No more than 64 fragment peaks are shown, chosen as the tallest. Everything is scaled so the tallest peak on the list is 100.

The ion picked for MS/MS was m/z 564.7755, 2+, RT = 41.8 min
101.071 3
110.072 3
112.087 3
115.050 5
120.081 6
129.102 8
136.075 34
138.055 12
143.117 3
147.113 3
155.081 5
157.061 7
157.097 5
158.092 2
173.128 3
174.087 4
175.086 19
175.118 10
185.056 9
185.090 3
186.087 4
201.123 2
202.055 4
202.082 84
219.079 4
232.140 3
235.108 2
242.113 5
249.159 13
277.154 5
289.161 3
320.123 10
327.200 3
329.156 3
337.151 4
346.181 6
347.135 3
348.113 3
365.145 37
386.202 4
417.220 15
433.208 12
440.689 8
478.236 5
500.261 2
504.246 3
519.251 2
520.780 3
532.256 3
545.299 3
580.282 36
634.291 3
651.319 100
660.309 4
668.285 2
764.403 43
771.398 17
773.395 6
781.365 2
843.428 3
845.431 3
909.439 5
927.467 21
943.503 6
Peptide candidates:
1) SNYIAYANGR, probability 0.99
Precursor mass error: +0.4 ppm
Bond coverage: 8 of 9
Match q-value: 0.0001
From protein: Anaphase-promoting complex subunit 4 WD40 domain-containing protein (AXG93_4448s1090, A0A176VCS9)
Position in protein: 28-37
Protein's organism: Marchantia polymorpha
Measured neutral mass: 1127.536 Da
Stretches of unproven order: S1-N2
Fragment matches: Imm-R-NH3 (112.087) | Imm-Y (136.075) | y(1)-NH3 (158.092) | a(2) (174.087) | y(1) (175.118) | b(2)-NH3 (185.056) | internal AN (186.087) | b(2) (202.082) | y(2) (232.140) | internal AY (235.108) | internal YI-CO (249.159) | internal YI (277.154) | y(3)-NH3 (329.156) | a(3) (337.151) | y(3) (346.181) | b(3)-H2O (347.135) | b(3) (365.145) | y(4) (417.220) | y(5) (580.282) | y(6)-NH3 (634.291) | y(6) (651.319) | y(7) (764.403) | y(8) (927.467)

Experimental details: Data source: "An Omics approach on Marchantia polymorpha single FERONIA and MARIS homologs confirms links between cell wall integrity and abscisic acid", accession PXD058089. The analysed material came from Marchantia polymorpha. Digestion: trypsin. For these measurements the instrument was Q Exactive Plus and fragmentation was done by HCD.